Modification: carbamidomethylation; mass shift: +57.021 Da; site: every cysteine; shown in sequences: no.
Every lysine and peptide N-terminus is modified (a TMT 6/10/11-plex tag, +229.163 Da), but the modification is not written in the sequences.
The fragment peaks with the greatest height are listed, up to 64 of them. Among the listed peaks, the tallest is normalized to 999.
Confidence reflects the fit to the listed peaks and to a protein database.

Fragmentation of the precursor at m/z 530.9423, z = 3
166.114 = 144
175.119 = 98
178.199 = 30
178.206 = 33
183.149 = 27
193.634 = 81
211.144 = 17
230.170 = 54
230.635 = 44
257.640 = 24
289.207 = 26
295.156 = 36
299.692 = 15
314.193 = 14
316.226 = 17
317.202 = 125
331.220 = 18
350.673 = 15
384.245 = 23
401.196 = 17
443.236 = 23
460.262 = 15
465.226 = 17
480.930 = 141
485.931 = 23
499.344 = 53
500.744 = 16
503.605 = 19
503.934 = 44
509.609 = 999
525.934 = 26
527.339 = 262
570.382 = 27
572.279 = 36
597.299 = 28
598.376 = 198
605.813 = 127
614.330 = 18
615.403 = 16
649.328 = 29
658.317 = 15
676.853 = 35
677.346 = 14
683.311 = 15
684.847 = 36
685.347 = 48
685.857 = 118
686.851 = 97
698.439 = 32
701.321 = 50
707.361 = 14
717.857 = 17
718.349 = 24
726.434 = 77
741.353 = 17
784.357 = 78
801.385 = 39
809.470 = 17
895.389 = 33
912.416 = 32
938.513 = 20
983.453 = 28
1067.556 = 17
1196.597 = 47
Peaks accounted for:
y1	175.119
y2	331.220
y2²⁺	166.114
y3	460.262
y3²⁺	230.635
y4²⁺	295.156
y5	718.349
b1	317.202
b3	527.339
b4	598.376
b5	726.434
y2-NH3	314.193
y3-NH3	443.236
y4-NH3	572.279
y5-NH3	701.321
y5-H2O²⁺	350.673
y6-CH4SO	801.385
b6-CH4SO	809.470
b7-CH4SO	938.513
b8-CH4SO	1067.556
b9-CH4SO	1196.597
a1	289.207
a3	499.344
a4	570.382
a5	698.439
precursor-CH4SO³⁺	509.609
tag ion	230.170
Leading candidate: SPLAQM(+15.99)EEERR
Reliability: 99%
Formula: C62[13C]4H112N19[15N]O23S | Calculated mass: 1589.8034 Da | Intensity explained: 64% | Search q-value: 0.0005 | Organism: Mus musculus | Residues whose order the peaks leave open: P2-L3

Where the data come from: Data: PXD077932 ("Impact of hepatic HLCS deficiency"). The sample was taken from Mus musculus. The sample: run type: fraction series; material: liver; genotype: Hlcs floxed; time: 24 h fasted; tmt mix: eGFP-injected control and iCre-injected Hlcs liver knockout; fraction: 22. Protease for the digest: trypsin. Fragment spectra were generated by HCD and measured on Orbitrap Fusion Lumos.